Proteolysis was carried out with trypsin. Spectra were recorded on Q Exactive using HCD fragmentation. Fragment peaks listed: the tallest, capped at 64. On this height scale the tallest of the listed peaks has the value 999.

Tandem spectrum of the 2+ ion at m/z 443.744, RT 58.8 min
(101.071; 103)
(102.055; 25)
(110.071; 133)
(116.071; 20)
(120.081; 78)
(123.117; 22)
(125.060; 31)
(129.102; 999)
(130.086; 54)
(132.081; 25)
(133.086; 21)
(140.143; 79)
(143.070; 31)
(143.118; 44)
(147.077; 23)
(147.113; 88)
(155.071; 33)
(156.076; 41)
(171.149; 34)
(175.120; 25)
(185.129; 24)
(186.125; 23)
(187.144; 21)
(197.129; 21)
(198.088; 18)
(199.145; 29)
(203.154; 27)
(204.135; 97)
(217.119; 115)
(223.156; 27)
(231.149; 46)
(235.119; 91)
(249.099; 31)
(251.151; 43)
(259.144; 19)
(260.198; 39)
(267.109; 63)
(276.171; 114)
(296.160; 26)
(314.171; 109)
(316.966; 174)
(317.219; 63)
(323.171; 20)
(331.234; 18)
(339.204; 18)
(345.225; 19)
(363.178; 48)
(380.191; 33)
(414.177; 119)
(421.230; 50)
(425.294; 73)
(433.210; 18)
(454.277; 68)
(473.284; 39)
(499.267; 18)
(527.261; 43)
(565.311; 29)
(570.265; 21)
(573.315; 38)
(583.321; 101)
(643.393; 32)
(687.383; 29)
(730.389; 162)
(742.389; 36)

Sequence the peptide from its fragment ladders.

Precursor record: m/z 443.744 | charge 2+ | neutral mass 885.473 Da.

y series, reading in from the C-terminus, initial value water plus a proton (19.018):
y1 147.113: +128.095 = K
y2 204.135: +57.022 = G
y3 317.219: +113.084 = L/I
y4 454.277: +137.058 = H
y5 583.321: +129.044 = E
y6 730.389: +147.068 = F
How far from the last y ion to MH+? 156.09 = V with the terminal +57.02

b ladder, starting at 1.007 for a proton, read from the N-terminus:
b(n) 433.210: +432.203 = unidentified residues
b(n) 570.265: +137.055 = H
From the last b ion to the whole peptide (MH+, less water): 298.21 = unidentified residues

Answer: the peptide is (+57.02)-VFEHIGK, with calculated mass 885.471 Da. The mass differences alone cannot distinguish L from I.

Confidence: probable
Assigned peaks:
| m/z | ion |
|---|---|
| 129.102 | a1 |
| 730.389 | y6 |
| 110.071 | imm H |
| 414.177 | int. FEH |
| 276.171 | a2 |
| 583.321 | y5 |
| 204.135 | y2 |
| 147.113 | y1 |
| 120.081 | imm F |
| 454.277 | y4 |
| 317.219 | y3 |
| 267.109 | int. EH |
| 130.086 | y1-NH3 |
| 251.151 | int. HI |
| 527.261 | int. FEHI |
| 380.191 | int. EHI |
| 249.099 | int. EH-H2O |
| 565.311 | y5-H2O |
| 223.156 | int. HI-CO |
| 102.055 | imm E |
| 186.125 | y2-H2O |
| 570.265 | b4 |
| 433.210 | b3 |